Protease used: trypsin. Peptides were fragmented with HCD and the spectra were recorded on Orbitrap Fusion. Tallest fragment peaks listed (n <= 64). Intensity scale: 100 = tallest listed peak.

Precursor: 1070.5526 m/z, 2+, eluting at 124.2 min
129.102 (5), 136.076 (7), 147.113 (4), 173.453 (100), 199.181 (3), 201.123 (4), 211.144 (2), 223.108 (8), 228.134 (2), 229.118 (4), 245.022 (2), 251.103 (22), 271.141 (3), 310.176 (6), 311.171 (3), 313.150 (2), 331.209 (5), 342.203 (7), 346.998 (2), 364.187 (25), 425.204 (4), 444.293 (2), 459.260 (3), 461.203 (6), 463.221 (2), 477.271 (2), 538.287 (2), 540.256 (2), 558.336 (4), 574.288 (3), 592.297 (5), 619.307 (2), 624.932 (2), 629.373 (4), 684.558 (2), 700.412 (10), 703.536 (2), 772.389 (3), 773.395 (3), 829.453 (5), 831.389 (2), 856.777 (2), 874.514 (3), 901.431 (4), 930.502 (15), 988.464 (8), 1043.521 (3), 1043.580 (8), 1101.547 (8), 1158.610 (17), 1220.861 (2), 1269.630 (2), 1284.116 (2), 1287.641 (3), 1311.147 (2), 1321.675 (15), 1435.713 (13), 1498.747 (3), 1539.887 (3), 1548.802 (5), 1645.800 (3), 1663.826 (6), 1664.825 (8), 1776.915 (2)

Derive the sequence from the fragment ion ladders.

Precursor m/z 1070.5526, charge 2+, neutral mass 2139.091 Da.

y ions read from the C-terminal end; the starting point is water plus a proton (19.018):
y? 331.209: +312.191 = a mass that would fit R + R
y? 444.293: +113.084 = L/I
y? 558.336: +114.043 = N
y? 629.373: +71.037 = A
y? 700.412: +71.039 = A
y? 829.453: +129.041 = E
y? 930.502: +101.049 = T
y? 1043.580: +113.078 = L/I
y? 1158.610: +115.030 = D
y? 1321.675: +163.065 = Y
y? 1435.713: +114.038 = N
y? 1548.802: +113.089 = L/I
y? 1663.826: +115.024 = D
y? 1776.915: +113.089 = L/I
Subtracting the last y ion from MH+: 363.18 = a gap, left open

Starting from a proton (1.007), the b series reads from the N-terminus:
b2 251.103: +250.096 = a mass that would fit S + Y
b3 364.187: +113.084 = L/I
b4 477.271: +113.084 = L/I
b5 592.297: +115.026 = D

That gives <250.096>LLDLNYDLTEAANL<312.191>; these steps do not settle the rest. Read L as L or I.

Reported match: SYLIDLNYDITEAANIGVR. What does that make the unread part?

250.096 Da is SY, whose residues add up to 250.095.
312.191 Da is GVR, whose residues add up to 312.191.
Whole peptide: calculated 2139.085 Da, measured 2139.091.

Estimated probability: 0.99
Annotated peaks: imm(Y) = 136.076, int. ID-CO = 201.123, a(2)+ = 223.108, int. LN = 228.134, int. ID = 229.118, b(2)+ = 251.103, y(3)+ = 331.209, int. LID = 342.203, b(3)+ = 364.187, y(4)+ = 444.293, b(4)-H2O+ = 459.260, b(4)+ = 477.271, y(5)+ = 558.336, b(5)-H2O+ = 574.288, b(5)+ = 592.297, y(6)+ = 629.373, y(7)+ = 700.412, y(8)+ = 829.453, y(9)+ = 930.502, y(10)+ = 1043.580, y(11)+ = 1158.610, y(12)+ = 1321.675, y(13)+ = 1435.713, y(14)+ = 1548.802, y(15)+ = 1663.826, y(15)+ M+1 = 1664.825, y(16)+ = 1776.915